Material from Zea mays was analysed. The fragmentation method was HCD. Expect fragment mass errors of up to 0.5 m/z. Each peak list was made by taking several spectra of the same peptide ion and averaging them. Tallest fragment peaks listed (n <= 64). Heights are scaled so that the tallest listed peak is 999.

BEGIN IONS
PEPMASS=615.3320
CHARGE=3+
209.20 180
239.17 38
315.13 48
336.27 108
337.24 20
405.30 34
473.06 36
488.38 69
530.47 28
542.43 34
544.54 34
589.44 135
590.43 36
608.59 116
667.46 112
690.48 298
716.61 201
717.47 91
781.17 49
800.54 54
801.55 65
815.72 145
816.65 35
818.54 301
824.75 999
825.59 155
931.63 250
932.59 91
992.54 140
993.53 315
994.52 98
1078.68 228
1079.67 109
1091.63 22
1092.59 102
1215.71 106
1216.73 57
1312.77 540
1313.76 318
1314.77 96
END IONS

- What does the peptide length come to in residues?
  16 residues.

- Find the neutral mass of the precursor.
  1842.974 Da, obtained as 3 × (m/z − 1.00728).

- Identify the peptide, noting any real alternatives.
  VPPTHPHFLQTTELAR (0.99)

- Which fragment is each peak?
  488.38 [y4], 589.44 [y5], 690.48 [y6], 818.54 [y7], 931.63 [y8], 1078.68 [y9], 1215.71 [y10], 608.59 [y10++], 1312.77 [y11], 824.75 [y14++], 315.13 [b6++], 801.55 [y7-NH3], 716.61 [y12-H2O++], 815.72 [y14-H2O++], 590.43 [y5 M+1], 932.59 [y8 M+1], 1079.67 [y9 M+1], 1216.73 [y10 M+1], 1313.76 [y11 M+1]